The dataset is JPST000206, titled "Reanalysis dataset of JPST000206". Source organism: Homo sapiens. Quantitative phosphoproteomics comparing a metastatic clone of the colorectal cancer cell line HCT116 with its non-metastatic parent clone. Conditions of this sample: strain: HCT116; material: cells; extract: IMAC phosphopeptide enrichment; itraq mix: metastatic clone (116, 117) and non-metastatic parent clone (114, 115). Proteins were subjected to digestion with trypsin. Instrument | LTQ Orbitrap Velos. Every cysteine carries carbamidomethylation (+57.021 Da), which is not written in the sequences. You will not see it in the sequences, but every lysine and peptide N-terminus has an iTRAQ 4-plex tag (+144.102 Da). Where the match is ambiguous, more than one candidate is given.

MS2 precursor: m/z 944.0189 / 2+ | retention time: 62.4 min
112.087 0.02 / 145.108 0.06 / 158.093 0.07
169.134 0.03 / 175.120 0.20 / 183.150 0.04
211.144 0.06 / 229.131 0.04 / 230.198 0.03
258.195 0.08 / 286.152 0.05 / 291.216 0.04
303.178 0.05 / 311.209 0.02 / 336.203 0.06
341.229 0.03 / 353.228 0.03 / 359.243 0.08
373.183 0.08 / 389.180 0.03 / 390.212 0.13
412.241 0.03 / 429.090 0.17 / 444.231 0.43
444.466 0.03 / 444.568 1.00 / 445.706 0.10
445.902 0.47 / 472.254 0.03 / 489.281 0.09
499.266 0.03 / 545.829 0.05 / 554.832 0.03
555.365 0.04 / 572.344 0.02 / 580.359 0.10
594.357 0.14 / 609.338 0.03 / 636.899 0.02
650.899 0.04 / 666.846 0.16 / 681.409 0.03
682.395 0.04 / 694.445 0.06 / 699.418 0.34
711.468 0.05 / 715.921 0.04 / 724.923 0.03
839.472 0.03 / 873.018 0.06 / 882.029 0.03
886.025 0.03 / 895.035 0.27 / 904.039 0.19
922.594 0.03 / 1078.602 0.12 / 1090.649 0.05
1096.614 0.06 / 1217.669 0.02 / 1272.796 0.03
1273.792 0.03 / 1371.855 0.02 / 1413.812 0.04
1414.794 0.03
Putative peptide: LTPVRPAAAS[Phospho]PIVSGAR (confident, 99%)
PTMs: phosphorylation on S10 | Theoretical neutral mass: 1886.0261 Da | Precursor error: -1.5 ppm | Intensity explained: 45% | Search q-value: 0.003 | From protein: Lysine-specific demethylase 2A (KDM2A, Q9Y2K7) | Position in protein: 549-565 | Species: Homo sapiens | Precursor neutral mass: 1886.023 Da | Stretches of unproven order: P3-V4, P6-S10, P11-I12, G15-A16
Interpreted peaks: 175.120: y1; 303.178: y3; 390.212: y4; 489.281: y5; 699.418: y7; 666.846: y13^2; 258.195: b1; 359.243: b2; 555.365: b4; 711.468: b5; 158.093: y1-NH3; 229.131: y2-NH3; 286.152: y3-NH3; 373.183: y4-NH3; 472.254: y5-NH3; 681.409: y7-H2O; 682.395: y7-NH3; 839.472: y9-H3PO4; 1078.602: y12-H3PO4; 715.921: y15-H3PO4^2; 341.229: b2-H2O; 694.445: b5-NH3; 1090.649: b10-H3PO4; 545.829: b10-H3PO4^2; 594.357: b11-H3PO4^2; 650.899: b12-H3PO4^2; 230.198: a1; 895.035: parent-H3PO4^2; 183.150: int. PI-CO; 211.144: int. PI; 353.228: int. PVR; 112.087: imm R-NH3; 145.108: intact tag